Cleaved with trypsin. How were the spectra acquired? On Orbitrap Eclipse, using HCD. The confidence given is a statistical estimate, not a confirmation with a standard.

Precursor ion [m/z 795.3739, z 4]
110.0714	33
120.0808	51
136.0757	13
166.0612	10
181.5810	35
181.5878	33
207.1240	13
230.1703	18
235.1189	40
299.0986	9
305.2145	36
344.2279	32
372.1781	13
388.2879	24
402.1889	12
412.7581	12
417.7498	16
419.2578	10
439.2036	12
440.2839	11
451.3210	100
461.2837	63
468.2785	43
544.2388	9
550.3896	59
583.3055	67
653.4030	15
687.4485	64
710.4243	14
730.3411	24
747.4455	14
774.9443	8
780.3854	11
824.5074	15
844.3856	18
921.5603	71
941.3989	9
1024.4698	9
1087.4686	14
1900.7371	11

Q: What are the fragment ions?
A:
| m/z | ion |
|---|---|
| 110.07 | imm H |
| 120.08 | imm F |
| 136.08 | imm Y |
| 207.12 | internal PH-28 |
| 235.12 | internal PH |
| 305.21 | cleaved tag |
| 344.23 | y3^2 |
| 372.18 | internal PHH |
| 412.76 | y4^2 |
| 440.28 | a1 |
| 451.32 | y1 |
| 461.28 | y5^2 |
| 468.28 | b1 |
| 550.39 | y2 |
| 583.31 | b2 |
| 653.40 | y9^2 |
| 687.45 | y3 |
| 710.42 | y10^2 |
| 730.34 | b3 |
| 774.94 | y11^2 |
| 780.39 | b4-64 |
| 824.51 | y4 |
| 844.39 | b4 |
| 921.56 | y5 |
| 941.40 | b5-17 |
| 1087.47 | b6 |

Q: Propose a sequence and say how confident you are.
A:
1. (+304.21)-YDM(+15.99)NNEFS(+79.97)NDENSALIPHHVK(+304.21) - 99%

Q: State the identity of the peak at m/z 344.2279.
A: Peak at m/z 344.2279, assigned y3^2: the last 3 residues (HVK), charge 2+.

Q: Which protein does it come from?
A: Cation transporting P-ATPase (PF3D7_0504000, Q8I461), residues 1886 to 1906.

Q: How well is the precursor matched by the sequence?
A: The computed m/z is 795.3754; the error is therefore -1.8 ppm.